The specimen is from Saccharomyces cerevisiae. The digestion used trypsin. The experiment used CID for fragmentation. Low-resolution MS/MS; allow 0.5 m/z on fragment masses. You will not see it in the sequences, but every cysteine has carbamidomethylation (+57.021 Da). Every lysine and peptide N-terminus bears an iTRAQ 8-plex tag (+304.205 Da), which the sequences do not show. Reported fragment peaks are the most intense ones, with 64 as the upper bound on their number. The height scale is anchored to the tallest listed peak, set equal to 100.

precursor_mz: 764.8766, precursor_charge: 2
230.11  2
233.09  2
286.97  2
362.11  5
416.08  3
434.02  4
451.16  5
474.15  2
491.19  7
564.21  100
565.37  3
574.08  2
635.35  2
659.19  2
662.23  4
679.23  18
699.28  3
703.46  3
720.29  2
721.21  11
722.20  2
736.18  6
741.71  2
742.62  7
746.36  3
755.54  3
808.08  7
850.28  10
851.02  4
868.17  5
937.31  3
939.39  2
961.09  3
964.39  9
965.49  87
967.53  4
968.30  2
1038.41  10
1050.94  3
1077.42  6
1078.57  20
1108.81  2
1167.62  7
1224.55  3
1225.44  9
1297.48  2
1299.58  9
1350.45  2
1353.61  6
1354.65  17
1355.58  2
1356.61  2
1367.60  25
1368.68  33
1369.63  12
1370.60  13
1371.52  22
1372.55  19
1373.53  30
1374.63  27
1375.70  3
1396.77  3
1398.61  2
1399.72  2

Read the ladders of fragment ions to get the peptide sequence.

Precursor neutral mass is 1527.739 Da (m/z 764.8766, charge state 2+).

y fragments, read from the C-terminus, starting with one water and one proton (19.018):
y 451.16: +432.14 = maybe K(+304.21)
y 679.23: +228.07 = tentatively D + L/I, or E + V, or M + P, or N + N, order unknown
y 1038.41: +359.18 = a stretch that the mass alone does not identify
y 1167.62: +129.21 = E
End of the y ladder to MH+: 361.13 = G with the terminal +304.21

b ladder as read from the N-terminus, with a proton (1.007) as the base:
b1 362.11: +361.10 = G with the terminal +304.21
b2 491.19: +129.08 = E
b4 721.21: +230.02 = tentatively D + D, or E + T, or M + V, order unknown
b5 850.28: +129.07 = E
b6 965.49: +115.21 = D
b7 1078.57: +113.08 = L/I
b8 1225.44: +146.87 = F
b9 1354.65: +129.21 = E
Step from the final b ion to the whole peptide (MH+ - H2O): 156.09 = R

From these steps alone: GE[gap 230.02]EDLFER. I and L are not distinguished.

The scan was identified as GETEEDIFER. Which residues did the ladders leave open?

The gap of 230.02 is TE, calculated 230.090.
Whole peptide: calculated 1527.736 Da, measured 1527.739.

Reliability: high
What each peak is: 451.16 is y3 | 679.23 is y5 | 1038.41 is y8 | 1167.62 is y9 | 362.11 is b1 | 491.19 is b2 | 721.21 is b4 | 850.28 is b5 | 965.49 is b6 | 1078.57 is b7 | 1225.44 is b8 | 1354.65 is b9 | 286.97 is y2-NH3 | 434.02 is y3-NH3 | 662.23 is y5-NH3 | 703.46 is b4-H2O | 564.21 is y4 or a3 | 722.20 is b4 isotope | 1355.58 is b9 isotope